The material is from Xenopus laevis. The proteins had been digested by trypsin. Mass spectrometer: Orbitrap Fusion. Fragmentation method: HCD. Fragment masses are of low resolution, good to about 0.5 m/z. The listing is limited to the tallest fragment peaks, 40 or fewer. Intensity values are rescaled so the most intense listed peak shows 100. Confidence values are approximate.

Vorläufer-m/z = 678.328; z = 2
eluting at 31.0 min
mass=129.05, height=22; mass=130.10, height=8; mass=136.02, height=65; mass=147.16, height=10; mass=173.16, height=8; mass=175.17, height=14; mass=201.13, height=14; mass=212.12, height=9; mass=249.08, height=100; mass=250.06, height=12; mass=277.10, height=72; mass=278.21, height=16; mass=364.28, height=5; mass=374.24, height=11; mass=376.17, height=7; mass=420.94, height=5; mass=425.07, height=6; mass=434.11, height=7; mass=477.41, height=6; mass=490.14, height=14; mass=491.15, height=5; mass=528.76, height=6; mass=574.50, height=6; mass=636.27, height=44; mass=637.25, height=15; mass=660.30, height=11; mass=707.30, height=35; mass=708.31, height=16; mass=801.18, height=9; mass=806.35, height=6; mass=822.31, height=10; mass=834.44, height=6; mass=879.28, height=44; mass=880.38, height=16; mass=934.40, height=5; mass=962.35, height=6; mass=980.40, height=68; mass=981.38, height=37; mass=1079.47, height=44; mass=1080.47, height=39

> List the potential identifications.
#1 LYVTGDAPNYDK 99%

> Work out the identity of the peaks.
129.05 y1-H2O, 136.02 imm. Y, 147.16 y1, 249.08 a2, 277.10 b2, 376.17 b3, 425.07 y3, 477.41 b4, 636.27 y5, 637.25 y5 13C, 707.30 y6, 708.31 y6 13C, 822.31 y7, 879.28 y8, 880.38 y8 13C, 962.35 y9-H2O, 980.40 y9, 981.38 y9 13C, 1079.47 y10

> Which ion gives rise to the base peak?
m/z 249.08 = a2; the first 2 residues (LY), charge 1+, minus CO.

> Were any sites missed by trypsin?
No missed cleavages.